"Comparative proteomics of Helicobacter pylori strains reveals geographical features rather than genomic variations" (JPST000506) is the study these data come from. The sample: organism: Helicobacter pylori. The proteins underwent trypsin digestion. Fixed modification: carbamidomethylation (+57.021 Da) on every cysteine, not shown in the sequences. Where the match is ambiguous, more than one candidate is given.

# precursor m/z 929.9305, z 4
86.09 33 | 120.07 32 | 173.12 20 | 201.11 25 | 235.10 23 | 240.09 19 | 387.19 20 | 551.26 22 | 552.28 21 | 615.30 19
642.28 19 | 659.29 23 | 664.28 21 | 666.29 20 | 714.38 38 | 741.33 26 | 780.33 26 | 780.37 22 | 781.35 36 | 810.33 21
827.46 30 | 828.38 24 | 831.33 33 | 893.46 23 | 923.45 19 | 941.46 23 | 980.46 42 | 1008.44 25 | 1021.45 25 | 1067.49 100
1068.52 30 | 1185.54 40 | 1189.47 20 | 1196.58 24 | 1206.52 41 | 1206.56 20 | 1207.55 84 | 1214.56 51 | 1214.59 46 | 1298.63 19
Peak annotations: 666.29 y5 | 780.33 y6 +N | 980.46 y8 +SL | 1067.49 y9 +S | 1214.56 y10 +F | 1207.55 y20++ | 659.29 b6 | 831.33 b8 +GD | 1206.52 b11 +FID | 387.19 y3-NH3 | 1196.58 y10-H2O | 941.46 y16-H2O++ | 642.28 b6-NH3 | 1189.47 b11-NH3 | 1008.44 b18-H2O++ | 741.33 internal PKEQEE | 86.09 L/I immonium
Likeliest peptide: NATDKEGDFIDPKEQEESLENIFSSLNDFQEK
Match confidence: possible
Other possibilities: n/a